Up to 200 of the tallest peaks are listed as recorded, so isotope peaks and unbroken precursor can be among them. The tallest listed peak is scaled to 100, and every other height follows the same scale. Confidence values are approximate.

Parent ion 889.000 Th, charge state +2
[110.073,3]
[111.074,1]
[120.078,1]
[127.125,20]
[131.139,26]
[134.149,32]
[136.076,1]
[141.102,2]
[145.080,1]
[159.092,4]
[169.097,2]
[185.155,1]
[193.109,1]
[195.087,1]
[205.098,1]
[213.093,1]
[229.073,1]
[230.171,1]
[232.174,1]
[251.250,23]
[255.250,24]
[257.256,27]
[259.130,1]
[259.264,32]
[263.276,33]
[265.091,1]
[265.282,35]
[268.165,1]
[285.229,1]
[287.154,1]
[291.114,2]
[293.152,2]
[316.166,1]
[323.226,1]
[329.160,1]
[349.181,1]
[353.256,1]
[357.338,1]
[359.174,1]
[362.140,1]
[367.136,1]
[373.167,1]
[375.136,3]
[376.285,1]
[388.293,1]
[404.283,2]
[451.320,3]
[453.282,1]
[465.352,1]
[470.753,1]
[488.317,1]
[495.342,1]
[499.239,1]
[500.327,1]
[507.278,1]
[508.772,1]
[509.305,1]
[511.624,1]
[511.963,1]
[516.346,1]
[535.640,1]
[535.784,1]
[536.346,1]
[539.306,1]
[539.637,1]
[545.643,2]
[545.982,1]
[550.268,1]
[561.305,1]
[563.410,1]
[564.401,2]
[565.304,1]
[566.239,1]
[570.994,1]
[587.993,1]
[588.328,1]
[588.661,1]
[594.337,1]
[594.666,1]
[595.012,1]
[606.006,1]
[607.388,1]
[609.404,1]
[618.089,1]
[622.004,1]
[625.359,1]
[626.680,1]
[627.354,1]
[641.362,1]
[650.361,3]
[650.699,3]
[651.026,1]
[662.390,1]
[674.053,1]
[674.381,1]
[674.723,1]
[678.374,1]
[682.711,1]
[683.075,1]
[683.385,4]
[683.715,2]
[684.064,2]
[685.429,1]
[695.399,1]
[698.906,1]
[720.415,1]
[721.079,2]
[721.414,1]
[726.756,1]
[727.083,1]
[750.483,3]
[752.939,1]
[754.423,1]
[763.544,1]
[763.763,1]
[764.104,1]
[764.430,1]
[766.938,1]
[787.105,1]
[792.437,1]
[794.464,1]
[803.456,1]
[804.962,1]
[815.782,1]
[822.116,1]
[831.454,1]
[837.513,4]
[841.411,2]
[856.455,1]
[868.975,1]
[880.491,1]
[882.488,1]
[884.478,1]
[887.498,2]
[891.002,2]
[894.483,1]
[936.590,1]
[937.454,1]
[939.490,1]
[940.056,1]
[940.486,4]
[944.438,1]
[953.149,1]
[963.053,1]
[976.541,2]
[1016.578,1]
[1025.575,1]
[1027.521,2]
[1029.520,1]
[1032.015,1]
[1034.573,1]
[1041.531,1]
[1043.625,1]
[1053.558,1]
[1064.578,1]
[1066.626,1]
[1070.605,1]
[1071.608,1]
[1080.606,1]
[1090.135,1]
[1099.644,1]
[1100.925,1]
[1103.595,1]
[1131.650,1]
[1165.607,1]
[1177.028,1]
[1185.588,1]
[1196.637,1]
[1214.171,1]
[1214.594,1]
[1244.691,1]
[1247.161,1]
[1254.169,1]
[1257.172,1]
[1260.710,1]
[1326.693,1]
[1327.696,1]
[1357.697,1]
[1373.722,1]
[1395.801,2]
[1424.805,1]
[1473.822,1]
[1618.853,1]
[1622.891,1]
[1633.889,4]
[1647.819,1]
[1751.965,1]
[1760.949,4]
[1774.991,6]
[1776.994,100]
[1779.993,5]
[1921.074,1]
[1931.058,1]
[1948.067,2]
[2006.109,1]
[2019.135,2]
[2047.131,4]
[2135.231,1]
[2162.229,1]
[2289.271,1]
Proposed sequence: [TMTpro]-VC[Carbamidomethyl]NYVSWIK[TMTpro] [probable]
Formula: C70[13C]14H131N15[15N]4O20S; Explained intensity: 41%; From protein: Serine protease 1 (PRSS1, P00760); Protein positions: 232-240; Protein's organism: Bos taurus; Observed mass: 1775.985 Da
Peak identities: 127.125: tag reporter; 131.139: tag reporter; 134.149: tag reporter; 136.076: imm(Y); 159.092: imm(W); 376.285: a1; 404.283: b1; 451.320: y1; 564.401: y2; 650.361: a3; 750.483: y3; 837.513: y4; 841.411: b4; 880.491: prec-NH3 2+; 936.590: y5; 940.486: b5; 1027.521: b6; 1099.644: y6; 1326.693: b8; 1327.696: b8 M+1; 1373.722: y8; 1776.994: prec

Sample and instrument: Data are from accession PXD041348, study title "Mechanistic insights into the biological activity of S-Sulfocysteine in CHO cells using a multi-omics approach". The sample material stems from Cricetulus griseus. Conditions of this sample: run type: fraction series; strain: CHO-K1 GS; material: cells; extract: tryptic peptides, high pH reversed-phase fraction; fraction: fraction 4. The digest was prepared with trypsin. MS instrument: timsTOF Pro.